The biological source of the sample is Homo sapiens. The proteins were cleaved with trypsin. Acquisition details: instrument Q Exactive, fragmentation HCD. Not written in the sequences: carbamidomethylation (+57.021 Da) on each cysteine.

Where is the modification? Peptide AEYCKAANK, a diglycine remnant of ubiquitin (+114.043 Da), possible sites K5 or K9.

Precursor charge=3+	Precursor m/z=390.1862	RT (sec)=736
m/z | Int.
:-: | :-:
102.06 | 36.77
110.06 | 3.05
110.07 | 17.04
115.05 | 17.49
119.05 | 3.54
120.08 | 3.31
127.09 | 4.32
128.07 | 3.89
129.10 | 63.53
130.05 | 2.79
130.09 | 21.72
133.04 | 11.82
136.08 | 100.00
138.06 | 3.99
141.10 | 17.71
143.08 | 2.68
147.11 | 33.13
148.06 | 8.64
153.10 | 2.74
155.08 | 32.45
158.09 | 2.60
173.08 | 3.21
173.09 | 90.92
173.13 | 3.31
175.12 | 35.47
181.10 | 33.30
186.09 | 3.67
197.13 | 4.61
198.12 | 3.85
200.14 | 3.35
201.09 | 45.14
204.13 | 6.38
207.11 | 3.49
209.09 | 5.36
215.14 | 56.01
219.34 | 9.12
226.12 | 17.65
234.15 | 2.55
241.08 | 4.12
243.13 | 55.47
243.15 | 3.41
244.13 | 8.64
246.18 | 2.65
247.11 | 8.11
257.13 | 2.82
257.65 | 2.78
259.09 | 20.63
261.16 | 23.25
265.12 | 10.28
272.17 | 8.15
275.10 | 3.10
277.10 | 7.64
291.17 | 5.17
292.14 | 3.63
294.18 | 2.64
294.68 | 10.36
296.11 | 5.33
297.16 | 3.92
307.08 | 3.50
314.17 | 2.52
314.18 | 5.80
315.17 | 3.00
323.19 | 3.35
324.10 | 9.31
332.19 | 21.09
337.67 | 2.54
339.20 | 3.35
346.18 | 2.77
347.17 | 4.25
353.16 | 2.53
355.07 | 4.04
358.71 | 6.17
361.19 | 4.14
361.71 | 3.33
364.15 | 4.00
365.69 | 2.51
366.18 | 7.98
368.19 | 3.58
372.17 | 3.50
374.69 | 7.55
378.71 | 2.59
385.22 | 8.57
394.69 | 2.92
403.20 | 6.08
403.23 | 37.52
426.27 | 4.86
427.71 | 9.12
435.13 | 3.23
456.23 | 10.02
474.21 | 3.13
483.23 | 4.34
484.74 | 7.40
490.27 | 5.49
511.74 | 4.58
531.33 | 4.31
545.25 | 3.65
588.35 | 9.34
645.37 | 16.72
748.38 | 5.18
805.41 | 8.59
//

Take y1 at 147.11, y3 at 332.19 and y4 at 403.23: this evidence fits K5 and not K9. The site turns out to be K5: AEYCK[GG]AANK.

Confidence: 0.99
Marked peaks: 147.11 y1, 261.16 y2, 332.19 y3, 403.23 y4, 645.37 y5, 323.19 y5^2, 805.41 y6, 403.20 y6^2, 484.74 y7^2, 201.09 b2, 364.15 b3, 129.10 y1-H2O, 130.09 y1-NH3, 243.15 y2-H2O, 244.13 y2-NH3, 314.18 y3-H2O, 315.17 y3-NH3, 385.22 y4-H2O, 394.69 y6-NH3^2, 173.09 a2, 257.13 int(AAN), 474.21 int(CK[GG]A), 545.25 int(CK[GG]AA), 102.06 immonium E, 133.04 immonium C(cam), 136.08 immonium Y